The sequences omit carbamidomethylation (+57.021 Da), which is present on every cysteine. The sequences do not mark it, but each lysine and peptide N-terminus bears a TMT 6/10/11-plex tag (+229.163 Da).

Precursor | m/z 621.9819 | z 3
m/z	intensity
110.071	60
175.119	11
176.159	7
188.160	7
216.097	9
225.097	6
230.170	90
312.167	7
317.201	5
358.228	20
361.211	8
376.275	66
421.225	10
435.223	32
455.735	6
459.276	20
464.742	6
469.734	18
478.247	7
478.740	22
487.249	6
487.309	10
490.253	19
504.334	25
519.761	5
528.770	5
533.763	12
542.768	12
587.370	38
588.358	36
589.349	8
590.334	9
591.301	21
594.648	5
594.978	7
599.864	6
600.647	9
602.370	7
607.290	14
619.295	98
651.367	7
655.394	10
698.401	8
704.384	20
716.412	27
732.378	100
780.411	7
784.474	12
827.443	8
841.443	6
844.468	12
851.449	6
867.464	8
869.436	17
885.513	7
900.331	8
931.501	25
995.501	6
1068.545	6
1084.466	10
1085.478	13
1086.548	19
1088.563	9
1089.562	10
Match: MEELHSQEM(ox)QK
Probability correct: 99%
Modifications: oxidation on M9; Elemental formula: C72[13C]8H132N18[15N]2O26S2; Mass error: -1.8 ppm; Bond coverage: 10 of 10; Protein: Splicing factor, proline- and glutamine-rich (Sfpq, Q8VIJ6); Observed mass: 1862.924 Da; Stretches of unproven order: none
Annotated peaks: 110.07: imm. H; 216.10: int. SQ; 225.10: int. HS; 230.17: cleaved tag; 361.21: b1; 376.28: y1; 435.22: b5++; 469.73: b6-H2O++; 478.74: b6++; 487.31: y2-NH3; 490.25: b2; 504.33: y2; 533.76: b7-H2O++; 542.77: b7++; 587.37: y3-CH4SO; 591.30: a3; 600.65: precursor-CH4SO+++; 607.29: b8++; 619.30: b3; 651.37: y3; 704.38: a4; 716.41: y4-CH4SO; 732.38: b4; 780.41: y4; 841.44: a5; 844.47: y5-CH4SO; 869.44: b5; 931.50: y6-CH4SO; 995.50: y6

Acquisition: Species in the dataset: Homo sapiens and Mus musculus. The study identifies ubiquitination substrates of the E3 ligase TRIM2 with ubiquitin-specific proximity labelling and TMT proteomics in transfected HEK293-T cells, maps TMEM106B ubiquitination sites and interactors, and profiles the full proteome of wild type versus TRIM2/TRIM3 double knockout mouse stem cell-derived neurons. Sample details: method: TMT isobaric labelling, high pH reversed-phase fractionation, nanoLC-MS/MS DDA; fraction: fraction 10. Digestion of the proteins employed trypsin. Dissociation method: HCD.